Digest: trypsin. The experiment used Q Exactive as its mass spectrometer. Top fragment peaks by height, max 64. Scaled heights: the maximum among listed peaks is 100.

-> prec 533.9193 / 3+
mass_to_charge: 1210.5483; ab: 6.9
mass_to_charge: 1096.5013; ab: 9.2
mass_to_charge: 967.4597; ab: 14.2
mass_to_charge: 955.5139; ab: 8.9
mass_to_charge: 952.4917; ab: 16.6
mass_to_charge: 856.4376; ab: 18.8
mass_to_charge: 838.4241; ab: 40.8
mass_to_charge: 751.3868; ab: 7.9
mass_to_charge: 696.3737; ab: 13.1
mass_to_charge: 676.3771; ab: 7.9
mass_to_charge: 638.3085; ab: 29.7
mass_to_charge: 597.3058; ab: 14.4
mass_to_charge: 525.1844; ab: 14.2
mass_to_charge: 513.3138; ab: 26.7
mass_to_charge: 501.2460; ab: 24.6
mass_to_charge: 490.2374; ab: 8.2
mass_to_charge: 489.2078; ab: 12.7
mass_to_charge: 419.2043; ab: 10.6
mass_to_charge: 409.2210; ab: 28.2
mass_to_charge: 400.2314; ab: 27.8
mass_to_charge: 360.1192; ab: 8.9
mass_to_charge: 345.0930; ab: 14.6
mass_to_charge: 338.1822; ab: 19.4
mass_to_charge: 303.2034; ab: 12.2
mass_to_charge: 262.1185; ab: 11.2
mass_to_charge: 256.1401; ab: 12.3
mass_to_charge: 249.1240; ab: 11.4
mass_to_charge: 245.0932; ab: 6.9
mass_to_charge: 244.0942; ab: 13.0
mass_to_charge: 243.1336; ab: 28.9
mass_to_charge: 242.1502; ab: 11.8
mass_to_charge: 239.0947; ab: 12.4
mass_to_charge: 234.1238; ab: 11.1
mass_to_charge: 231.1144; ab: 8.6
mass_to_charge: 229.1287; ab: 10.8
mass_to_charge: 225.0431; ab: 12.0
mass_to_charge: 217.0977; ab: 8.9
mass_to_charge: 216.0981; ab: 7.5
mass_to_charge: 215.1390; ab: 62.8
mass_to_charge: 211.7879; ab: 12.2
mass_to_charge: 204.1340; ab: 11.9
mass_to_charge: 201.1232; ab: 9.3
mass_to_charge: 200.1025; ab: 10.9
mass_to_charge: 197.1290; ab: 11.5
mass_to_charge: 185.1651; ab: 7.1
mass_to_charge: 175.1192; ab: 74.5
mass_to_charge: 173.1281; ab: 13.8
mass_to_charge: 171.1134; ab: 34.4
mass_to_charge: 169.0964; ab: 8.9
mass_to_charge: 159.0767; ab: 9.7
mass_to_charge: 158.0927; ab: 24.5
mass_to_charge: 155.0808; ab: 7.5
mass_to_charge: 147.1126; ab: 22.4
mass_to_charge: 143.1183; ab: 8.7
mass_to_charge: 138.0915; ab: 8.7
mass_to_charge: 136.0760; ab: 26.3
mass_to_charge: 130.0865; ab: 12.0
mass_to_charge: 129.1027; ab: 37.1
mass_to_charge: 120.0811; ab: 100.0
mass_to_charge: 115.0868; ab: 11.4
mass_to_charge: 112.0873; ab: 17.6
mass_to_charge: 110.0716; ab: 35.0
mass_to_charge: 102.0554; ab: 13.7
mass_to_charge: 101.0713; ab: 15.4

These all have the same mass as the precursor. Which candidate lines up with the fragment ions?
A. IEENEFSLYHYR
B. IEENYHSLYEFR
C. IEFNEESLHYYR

C, that is, IEFNEESLHYYR. Matched b and y ions: 6 for A, 2 for B and 10 for C.

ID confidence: near certain, 99%
Annotated peaks: 102.0554 immonium E, 110.0716 immonium H, 112.0873 immonium R-NH3, 120.0811 immonium F, 136.0760 immonium Y, 158.0927 y1-NH3, 173.1281 int(SL-CO), 175.1192 y1, 201.1232 int(SL), 215.1390 a2, 216.0981 int(NE-CO), 234.1238 int(FN-CO), 243.1336 b2, 244.0942 int(NE), 262.1185 int(FN), 338.1822 y2, 501.2460 y3, 638.3085 y4, 751.3868 y5, 838.4241 y6, 967.4597 y7, 1096.5013 y8, 1210.5483 y9